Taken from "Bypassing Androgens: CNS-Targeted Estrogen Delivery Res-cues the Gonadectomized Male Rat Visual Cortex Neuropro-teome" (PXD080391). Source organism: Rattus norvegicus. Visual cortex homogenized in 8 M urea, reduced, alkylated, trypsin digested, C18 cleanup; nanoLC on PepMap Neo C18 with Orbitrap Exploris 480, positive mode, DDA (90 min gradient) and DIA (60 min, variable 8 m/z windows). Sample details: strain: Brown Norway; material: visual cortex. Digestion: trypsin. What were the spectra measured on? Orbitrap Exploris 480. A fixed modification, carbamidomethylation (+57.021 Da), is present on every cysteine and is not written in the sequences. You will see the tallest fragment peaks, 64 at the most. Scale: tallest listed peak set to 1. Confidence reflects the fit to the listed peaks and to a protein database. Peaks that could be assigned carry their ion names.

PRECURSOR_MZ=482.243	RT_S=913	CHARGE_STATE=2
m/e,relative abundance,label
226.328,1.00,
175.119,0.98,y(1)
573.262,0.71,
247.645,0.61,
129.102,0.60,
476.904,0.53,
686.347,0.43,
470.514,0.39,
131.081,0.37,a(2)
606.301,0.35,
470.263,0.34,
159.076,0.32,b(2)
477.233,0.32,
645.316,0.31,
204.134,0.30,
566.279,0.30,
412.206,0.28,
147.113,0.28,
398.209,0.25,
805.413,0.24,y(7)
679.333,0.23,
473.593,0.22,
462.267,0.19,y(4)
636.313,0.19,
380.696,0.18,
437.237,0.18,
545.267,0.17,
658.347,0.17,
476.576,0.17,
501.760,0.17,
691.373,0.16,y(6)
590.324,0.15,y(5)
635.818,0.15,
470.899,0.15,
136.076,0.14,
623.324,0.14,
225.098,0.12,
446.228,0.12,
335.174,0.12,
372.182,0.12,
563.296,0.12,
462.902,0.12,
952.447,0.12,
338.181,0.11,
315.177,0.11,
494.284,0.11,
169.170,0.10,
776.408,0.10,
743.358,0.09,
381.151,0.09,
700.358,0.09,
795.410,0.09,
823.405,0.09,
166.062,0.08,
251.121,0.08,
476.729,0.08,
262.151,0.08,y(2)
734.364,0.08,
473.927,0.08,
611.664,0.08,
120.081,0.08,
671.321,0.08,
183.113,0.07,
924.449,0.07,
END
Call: SANTQSISR
Match confidence: probable, 90%
Mods: none; Chemical formula: C37H66N14O16; Monoisotopic mass: 962.4781 Da; Explained intensity: 17%; Organism: Rattus norvegicus; Neutral mass: 962.471 Da; Order not shown by the fragments: S1-A2, S6-I7